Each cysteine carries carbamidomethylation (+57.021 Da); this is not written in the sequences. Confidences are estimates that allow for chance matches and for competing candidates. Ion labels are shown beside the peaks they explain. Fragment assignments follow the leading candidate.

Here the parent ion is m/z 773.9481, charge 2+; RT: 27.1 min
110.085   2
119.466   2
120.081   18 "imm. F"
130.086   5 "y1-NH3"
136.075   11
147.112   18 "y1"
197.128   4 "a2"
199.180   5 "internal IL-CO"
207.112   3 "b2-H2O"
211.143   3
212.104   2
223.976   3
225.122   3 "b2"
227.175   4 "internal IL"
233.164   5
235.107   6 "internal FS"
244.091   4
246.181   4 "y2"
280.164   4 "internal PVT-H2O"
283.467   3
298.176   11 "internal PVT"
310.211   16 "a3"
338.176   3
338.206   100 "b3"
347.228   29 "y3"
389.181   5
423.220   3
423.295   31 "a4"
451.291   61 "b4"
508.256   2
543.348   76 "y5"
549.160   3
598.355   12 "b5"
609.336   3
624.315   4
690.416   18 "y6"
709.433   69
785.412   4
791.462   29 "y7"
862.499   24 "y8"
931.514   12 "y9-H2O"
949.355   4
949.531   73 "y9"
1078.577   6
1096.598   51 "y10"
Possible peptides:
- [Gln->pyro-Glu]-QILLFSATFPVTVK	0.99
Calculated monoisotopic mass: 1545.8807 Da | Matched intensity: 82% | Backbone bonds with an ion: 11 of 13 | Source protein: Probable ATP-dependent RNA helicase ddx6 (ddx6, Q54E49) | Stretches of unproven order: Q1-I2, P10-V11

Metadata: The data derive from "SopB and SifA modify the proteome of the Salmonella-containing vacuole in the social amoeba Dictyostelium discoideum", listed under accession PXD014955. The study's record names Dictyostelium discoideum and Salmonella enterica subsp. enterica serovar Typhimurium str. 14028S. The digest was prepared with trypsin. Run on Q Exactive, fragmented with HCD.